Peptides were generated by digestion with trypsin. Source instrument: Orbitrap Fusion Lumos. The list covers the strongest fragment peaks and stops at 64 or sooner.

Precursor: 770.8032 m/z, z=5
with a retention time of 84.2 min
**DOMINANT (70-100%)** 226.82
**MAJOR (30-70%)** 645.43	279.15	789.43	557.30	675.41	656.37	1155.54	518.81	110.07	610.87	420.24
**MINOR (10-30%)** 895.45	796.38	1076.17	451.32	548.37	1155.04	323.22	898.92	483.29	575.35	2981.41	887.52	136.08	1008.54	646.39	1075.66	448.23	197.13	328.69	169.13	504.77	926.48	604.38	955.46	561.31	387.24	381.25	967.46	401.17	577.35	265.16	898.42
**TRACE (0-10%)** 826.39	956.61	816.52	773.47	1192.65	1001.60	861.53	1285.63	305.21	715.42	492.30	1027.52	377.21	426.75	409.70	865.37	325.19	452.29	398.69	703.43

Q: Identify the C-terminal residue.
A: Arginine (R)

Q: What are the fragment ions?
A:
789.43	y6
926.48	y7 +H
826.39	y13++
898.42	y15++ +GS
1155.04	y20++
420.24	b1 +[+304.2071]-N[+0.9840]
557.30	b2 +H
279.15	b2++
656.37	b3 +V
328.69	b3++
377.21	b4++ +P
426.75	b5++ +V
483.29	b6++ +L
518.81	b7++ +A
575.35	b8++ +I
610.87	b9++ +A
646.39	b10++ +A
381.25	PVLA internal
401.17	PSSE internal
110.07	imm. H
136.08	imm. Y
305.21	tag ion
898.92	y15++ isotope
1155.54	y20++ isotope

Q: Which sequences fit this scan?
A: [+304.2071]-N[+0.9840]HVPVLAIAAHIPSSEIGSGYFQETHPQELFR
Estimated probability: 0.99